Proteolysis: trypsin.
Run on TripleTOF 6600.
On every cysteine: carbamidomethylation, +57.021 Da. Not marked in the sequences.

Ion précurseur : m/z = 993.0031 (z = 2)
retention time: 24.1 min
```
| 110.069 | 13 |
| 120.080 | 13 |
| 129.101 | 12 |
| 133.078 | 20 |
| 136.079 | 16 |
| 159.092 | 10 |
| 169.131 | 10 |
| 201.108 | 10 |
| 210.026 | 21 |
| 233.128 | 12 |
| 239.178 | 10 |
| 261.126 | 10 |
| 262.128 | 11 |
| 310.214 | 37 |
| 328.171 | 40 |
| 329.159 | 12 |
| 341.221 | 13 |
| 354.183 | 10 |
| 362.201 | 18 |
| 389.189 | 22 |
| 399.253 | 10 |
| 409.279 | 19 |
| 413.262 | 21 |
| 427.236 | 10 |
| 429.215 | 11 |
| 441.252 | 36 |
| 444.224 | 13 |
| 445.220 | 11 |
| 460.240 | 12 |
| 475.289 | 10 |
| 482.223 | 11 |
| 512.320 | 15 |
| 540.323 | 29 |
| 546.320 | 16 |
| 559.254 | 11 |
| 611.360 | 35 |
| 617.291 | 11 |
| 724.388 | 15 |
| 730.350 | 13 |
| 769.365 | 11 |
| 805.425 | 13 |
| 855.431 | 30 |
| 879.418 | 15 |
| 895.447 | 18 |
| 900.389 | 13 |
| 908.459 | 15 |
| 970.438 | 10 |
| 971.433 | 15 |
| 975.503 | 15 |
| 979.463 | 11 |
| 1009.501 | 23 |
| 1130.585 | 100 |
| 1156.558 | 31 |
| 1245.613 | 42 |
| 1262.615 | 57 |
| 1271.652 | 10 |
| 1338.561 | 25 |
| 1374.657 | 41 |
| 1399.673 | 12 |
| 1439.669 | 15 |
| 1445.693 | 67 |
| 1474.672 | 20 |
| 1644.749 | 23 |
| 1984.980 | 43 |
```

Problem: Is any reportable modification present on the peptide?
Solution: No modifications to list.

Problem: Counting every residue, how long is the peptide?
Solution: Number of residues: 19.

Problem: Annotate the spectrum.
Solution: 362.201 y4 | 475.289 y5 | 546.320 y6 | 805.425 y8 | 1130.585 y11 | 1245.613 y12 | 1374.657 y13 | 1445.693 y14 | 328.171 b3 | 441.252 b4 | 540.323 b5 | 611.360 b6 | 855.431 b8 | 1439.669 b13 | 129.101 y1-H2O | 201.108 a2 | 310.214 PVL internal | 409.279 PVLV internal | 444.224 CVAI internal

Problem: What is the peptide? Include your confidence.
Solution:
  MPVLVAEDPLDCVAIGTGK (confident, 99%)

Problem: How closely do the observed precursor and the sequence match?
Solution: Calc. m/z 993.0077, error -4.7 ppm.

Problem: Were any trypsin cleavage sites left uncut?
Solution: Missed cleavages: none.